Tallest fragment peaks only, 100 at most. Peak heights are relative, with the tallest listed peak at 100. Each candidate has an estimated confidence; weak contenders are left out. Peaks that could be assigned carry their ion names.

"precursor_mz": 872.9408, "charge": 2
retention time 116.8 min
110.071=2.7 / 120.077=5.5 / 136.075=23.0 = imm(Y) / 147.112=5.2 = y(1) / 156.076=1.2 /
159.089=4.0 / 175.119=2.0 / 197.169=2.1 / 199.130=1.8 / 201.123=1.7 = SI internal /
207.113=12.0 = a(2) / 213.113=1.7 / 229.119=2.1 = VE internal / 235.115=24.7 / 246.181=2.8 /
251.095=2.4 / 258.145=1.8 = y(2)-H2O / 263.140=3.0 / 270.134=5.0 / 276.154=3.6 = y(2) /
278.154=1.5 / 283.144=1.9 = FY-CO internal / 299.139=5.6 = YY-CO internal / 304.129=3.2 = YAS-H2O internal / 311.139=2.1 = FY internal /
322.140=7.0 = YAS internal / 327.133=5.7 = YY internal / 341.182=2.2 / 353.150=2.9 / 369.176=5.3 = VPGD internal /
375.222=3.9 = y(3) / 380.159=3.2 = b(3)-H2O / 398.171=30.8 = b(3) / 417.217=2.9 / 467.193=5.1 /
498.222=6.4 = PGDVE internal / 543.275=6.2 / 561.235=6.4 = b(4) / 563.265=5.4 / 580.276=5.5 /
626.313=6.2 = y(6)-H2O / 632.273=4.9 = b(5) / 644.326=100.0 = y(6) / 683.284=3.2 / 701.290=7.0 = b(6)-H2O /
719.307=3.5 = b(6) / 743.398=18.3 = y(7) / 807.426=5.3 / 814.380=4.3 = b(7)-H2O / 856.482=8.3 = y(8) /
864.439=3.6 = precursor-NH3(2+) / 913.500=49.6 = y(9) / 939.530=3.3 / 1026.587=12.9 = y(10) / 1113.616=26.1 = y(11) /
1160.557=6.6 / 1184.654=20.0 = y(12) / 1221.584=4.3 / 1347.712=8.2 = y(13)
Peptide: SFYYASIGLVPGDVEK (firm, 99%)
Modified residues: none | Precursor mass error: -2.8 ppm | Matched intensity: 78% | Backbone bonds with an ion: 11 of 15 | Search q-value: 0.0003 | Source protein: glutathione transferase (HPBE_LOCUS13401, A0A183FXU2) | Position in protein: 85-100

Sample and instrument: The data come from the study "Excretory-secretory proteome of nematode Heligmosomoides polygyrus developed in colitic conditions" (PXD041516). The sample material stems from Heligmosomoides polygyrus bakeri. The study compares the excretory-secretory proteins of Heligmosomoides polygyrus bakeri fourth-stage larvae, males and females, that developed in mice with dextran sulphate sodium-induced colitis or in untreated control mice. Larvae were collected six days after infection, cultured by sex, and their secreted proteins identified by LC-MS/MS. Sample conditions: material: excretory-secretory products; time: L4 stage (6 days post infection). The digestion used trypsin. Instrument of acquisition: LTQ Orbitrap Elite.